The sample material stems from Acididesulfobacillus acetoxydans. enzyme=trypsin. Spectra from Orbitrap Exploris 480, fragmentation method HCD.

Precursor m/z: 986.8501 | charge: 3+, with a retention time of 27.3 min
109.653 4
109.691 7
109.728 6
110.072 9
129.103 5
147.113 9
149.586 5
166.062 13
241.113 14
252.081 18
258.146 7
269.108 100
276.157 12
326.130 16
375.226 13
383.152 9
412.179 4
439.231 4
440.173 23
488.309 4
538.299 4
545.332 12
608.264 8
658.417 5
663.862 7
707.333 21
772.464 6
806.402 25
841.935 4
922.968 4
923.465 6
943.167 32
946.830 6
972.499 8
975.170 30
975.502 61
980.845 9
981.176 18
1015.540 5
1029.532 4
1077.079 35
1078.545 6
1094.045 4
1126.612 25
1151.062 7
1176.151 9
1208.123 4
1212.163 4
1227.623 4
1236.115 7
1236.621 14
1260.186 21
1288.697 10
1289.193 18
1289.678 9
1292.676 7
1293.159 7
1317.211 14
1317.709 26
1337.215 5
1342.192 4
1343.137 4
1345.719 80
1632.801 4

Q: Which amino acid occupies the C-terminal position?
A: K, lysine.

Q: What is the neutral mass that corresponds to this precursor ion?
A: 2957.528 Da, found by subtracting 1.00728 from the m/z and multiplying the difference by 3.

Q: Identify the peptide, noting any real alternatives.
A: MHGGGPAVVPGRPIPEEYVNENLGLVEK, probability 99%

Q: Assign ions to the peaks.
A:
ion	m/z
imm(H)	110.072
y1-18	129.103
y1	147.113
a2	241.113
y2-18	258.146
b2	269.108
y2	276.157
b3	326.130
y3	375.226
b4	383.152
a5	412.179
b5	440.173
y4	488.309
y5	545.332
b7	608.264
y6	658.417
b14^2+	663.862
b8	707.333
y7	772.464
b9	806.402
b18^2+	922.968
b18^2+ iso1	923.465
y27^3+	943.167
b19^2+	972.499
precursor-18^3+	980.845
precursor-17^3+	981.176
y9	1015.540
y19^2+	1077.079
b21^2+	1094.045
y20^2+	1126.612
b22^2+	1151.062
y21^2+	1176.151
b24^2+	1236.115
b24^2+ iso1	1236.621
y23^2+	1260.186
y24^2+	1288.697
y24^2+ iso1	1289.193
y25^2+	1317.211
y25^2+ iso1	1317.709
y26-17^2+	1337.215
b26^2+	1342.192
y26^2+	1345.719